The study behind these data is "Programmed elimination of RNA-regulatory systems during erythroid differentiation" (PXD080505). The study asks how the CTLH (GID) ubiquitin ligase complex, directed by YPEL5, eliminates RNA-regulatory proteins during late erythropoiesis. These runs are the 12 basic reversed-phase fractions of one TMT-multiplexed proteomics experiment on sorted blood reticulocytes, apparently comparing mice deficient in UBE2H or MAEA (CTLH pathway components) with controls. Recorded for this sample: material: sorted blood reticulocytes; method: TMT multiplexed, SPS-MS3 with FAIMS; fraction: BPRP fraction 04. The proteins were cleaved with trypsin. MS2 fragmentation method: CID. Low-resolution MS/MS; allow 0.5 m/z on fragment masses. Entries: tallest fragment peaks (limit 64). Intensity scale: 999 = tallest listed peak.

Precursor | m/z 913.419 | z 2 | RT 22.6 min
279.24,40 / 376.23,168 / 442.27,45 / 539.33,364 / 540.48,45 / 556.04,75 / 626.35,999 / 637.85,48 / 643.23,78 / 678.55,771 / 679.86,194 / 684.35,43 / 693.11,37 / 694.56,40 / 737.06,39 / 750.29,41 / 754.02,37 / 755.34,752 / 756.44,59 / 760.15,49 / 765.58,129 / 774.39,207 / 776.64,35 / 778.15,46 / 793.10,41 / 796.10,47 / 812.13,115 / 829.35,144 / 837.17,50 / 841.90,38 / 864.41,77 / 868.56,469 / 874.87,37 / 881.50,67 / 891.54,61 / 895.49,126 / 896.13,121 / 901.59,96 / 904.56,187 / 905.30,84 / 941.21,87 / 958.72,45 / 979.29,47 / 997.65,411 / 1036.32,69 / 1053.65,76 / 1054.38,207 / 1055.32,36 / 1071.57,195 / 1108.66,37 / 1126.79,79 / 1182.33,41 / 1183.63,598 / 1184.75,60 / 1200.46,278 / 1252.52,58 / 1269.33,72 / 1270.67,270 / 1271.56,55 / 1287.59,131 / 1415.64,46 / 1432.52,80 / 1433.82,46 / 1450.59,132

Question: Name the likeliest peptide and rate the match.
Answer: YDYNSGEELESYK[TMT6plex]
Estimated probability: 0.99

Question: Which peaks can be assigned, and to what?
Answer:
| m/z | ion |
|---|---|
| 376.23 | y1 |
| 539.33 | y2 |
| 626.35 | y3 |
| 755.34 | y4 |
| 868.56 | y5 |
| 997.65 | y6 |
| 1183.63 | y8 |
| 1270.67 | y9 |
| 693.11 | y10²⁺ |
| 774.39 | y11²⁺ |
| 279.24 | b2 |
| 442.27 | b3 |
| 643.23 | b5 |
| 829.35 | b7 |
| 1071.57 | b9 |
| 1200.46 | b10 |
| 1287.59 | b11 |
| 1450.59 | b12 |
| 1108.66 | y7-H2O |
| 765.58 | y11-H2O²⁺ |
| 1054.38 | b9-NH3 |
| 1432.52 | b12-H2O |
| 904.56 | prec-H2O²⁺ |
| 905.30 | prec-NH3²⁺ |
| 540.48 | y2 isotope |
| 756.44 | y4 isotope |
| 1055.32 | b9-NH3 isotope |
| 1184.75 | y8 isotope |
| 1271.56 | y9 isotope |